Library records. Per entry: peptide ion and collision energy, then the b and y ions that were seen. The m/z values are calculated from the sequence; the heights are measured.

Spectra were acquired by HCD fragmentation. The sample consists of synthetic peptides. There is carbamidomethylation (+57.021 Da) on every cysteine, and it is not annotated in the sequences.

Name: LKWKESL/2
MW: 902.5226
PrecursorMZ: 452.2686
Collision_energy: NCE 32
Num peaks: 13
132.102 22 y1
219.134 15 y2
242.186 18 b2
348.177 3 y3
386.721 6 b6++
395.727 52 y6++
428.266 8 b3
476.271 39 y4
556.361 2 b4
662.351 100 y5
685.403 3 b5
772.435 7 b6
790.446 41 y6

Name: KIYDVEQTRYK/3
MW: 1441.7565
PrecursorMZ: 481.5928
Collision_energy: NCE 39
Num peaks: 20
147.113 13 y1
242.186 7 b2
310.176 15 y2
348.195 1 y5++
405.250 12 b3
412.717 6 y6++
462.251 10 y7++
466.277 15 y3
519.764 7 y8++
520.277 35 b4
567.325 65 y4
601.296 7 y9++
619.345 12 b5
657.838 3 y10++
695.383 100 y5
748.388 3 b6
824.426 94 y6
923.495 46 y7
1038.521 62 y8
1201.585 19 y9

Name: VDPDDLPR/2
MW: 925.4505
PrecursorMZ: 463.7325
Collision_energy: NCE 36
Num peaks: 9
175.119 17 y1
215.103 14 b2
272.172 27 y2
356.685 37 y6++
385.256 67 y3
500.283 62 y4
615.310 100 y5
712.362 58 y6
827.389 3 y7

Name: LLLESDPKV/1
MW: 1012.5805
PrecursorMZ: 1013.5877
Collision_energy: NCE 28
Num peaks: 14
227.175 14 b2
246.181 7 y2
340.259 9 b3
343.234 100 y3
458.261 6 y4
469.302 8 b4
545.293 13 y5
556.334 1 b5
671.361 30 b6
674.336 7 y6
768.414 1 b7
787.420 10 y7
896.509 4 b8
900.504 2 y8

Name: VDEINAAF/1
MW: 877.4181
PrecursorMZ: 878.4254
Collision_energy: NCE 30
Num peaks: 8
215.103 4 b2
237.123 22 y2
308.160 4 y3
344.145 100 b3
422.203 4 y4
457.229 17 b4
571.272 11 b5
642.309 41 b6

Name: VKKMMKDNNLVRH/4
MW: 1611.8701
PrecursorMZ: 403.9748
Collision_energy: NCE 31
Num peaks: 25
156.077 52 y1
206.127 2 y3++
228.171 7 b2
262.669 7 y4++
312.178 32 y2
319.690 2 y5++
376.712 3 y6++
411.246 100 y3
434.225 6 y7++
462.576 9 y11+++
486.607 2 b12+++
488.259 9 b8++
498.273 15 y8++
505.275 25 y12+++
524.330 21 y4
545.281 15 b9++
563.793 15 y9++
601.823 4 b10++
618.347 2 b5
629.313 27 y10++
638.373 6 y5
693.361 23 y11++
752.416 5 y6
867.443 8 y7
995.538 4 y8

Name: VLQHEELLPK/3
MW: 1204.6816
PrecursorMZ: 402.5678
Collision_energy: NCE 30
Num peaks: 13
147.113 13 y1
213.160 6 b2
244.166 100 y2
357.250 8 y3
433.243 32 y7++
470.334 4 y4
497.272 3 y8++
553.814 21 y9++
599.376 6 y5
728.419 14 y6
736.362 4 b6
849.446 3 b7
865.478 22 y7

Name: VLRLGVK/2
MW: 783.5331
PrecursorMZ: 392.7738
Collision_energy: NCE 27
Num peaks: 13
147.113 58 y1
213.160 4 b2
246.181 6 y2
270.187 2 b5++
303.203 5 y3
343.240 9 y6++
369.261 9 b3
416.287 7 y4
482.345 3 b4
539.366 35 b5
572.388 26 y5
638.435 100 b6
685.472 37 y6

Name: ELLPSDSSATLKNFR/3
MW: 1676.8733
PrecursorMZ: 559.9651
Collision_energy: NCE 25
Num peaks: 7
243.134 16 b2
356.218 3 b3
512.283 2 y9++
569.796 2 y10++
613.312 8 y11++
661.839 100 y12++
718.381 16 y13++

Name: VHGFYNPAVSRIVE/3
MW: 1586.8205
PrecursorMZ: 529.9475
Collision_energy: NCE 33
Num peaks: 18
148.060 13 y1
237.135 21 b2
247.129 4 y2
294.156 8 b3
359.669 10 b6++
408.195 6 b7++
435.756 16 y8++
441.224 11 b4
516.314 4 y4
603.346 41 y5
604.288 10 b5
614.815 4 b11++
671.357 3 b12++
702.414 100 y6
718.331 87 b6
773.452 25 y7
870.504 15 y8
886.421 4 b8

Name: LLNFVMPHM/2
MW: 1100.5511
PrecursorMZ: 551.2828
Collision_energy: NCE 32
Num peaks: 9
227.175 27 b2
287.117 32 y2
341.218 14 b3
384.170 100 y3
515.211 25 y4
614.279 22 y5
761.347 16 y6
875.390 38 y7
988.474 5 y8

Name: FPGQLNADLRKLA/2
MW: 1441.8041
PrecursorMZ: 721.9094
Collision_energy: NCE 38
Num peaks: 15
203.139 7 y2
245.128 21 b2
302.150 13 b3
331.234 11 y3
430.208 14 b4
487.335 9 y4
599.849 7 y11++
600.419 100 y5
648.375 31 y12++
715.446 22 y6
786.483 18 y7
900.526 63 y8
1013.610 44 y9
1141.669 10 y10
1198.690 44 y11

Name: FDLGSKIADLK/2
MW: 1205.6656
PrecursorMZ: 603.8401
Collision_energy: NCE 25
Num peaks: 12
147.113 14 y1
260.197 100 y2
263.103 14 b2
472.792 59 y9++
530.306 14 y10++
559.345 3 y5
687.440 3 y6
774.472 7 y7
831.493 24 y8
944.578 10 y9
947.483 86 b9
1060.567 10 b10